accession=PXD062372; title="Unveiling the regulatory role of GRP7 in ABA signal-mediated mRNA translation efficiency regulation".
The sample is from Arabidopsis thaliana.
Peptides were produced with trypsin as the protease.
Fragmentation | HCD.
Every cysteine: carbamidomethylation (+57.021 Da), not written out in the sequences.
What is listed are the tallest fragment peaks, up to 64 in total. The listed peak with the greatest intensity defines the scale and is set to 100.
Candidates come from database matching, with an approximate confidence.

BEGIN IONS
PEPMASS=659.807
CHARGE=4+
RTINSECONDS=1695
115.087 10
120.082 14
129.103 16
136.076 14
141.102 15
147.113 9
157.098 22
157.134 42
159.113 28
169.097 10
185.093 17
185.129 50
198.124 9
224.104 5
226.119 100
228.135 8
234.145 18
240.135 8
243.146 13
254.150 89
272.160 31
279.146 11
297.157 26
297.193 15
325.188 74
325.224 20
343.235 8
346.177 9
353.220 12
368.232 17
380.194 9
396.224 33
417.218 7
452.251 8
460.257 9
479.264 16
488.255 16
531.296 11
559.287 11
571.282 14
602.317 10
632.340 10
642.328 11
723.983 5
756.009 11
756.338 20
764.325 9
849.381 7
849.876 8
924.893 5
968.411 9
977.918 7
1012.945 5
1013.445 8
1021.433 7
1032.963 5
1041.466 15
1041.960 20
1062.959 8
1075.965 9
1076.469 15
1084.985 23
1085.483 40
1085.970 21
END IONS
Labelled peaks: 147.113: y1 +K, 234.145: y2 +S, 764.325: y19(2+), 849.381: y21(2+) +AV, 1012.945: y26(2+), 1041.466: y27(2+) +G, 1084.985: y28(2+) +S, 185.129: b2 +LA, 272.160: b3 +S, 129.103: y1-H2O, 1032.963: y27-NH3(2+), 1075.965: y28-H2O(2+), 1076.469: y28-NH3(2+), 254.150: b3-H2O, 353.220: b4-H2O, 157.134: a2, 226.119: int GAP, 228.135: int GVA, 240.135: int APA, 297.157: int GAPA, 849.876: y21(2+) iso1, 1013.445: y26(2+) iso1, 1041.960: y27(2+) iso1, 1085.483: y28(2+) iso1
Candidate: LASVPSGGGGGVAVASATSGGGGGGGAPAAESK + a calcium ion in place of two protons (+37.947 Da) (site open)
Match confidence: 40%
Lower-ranked matches: something else, 60%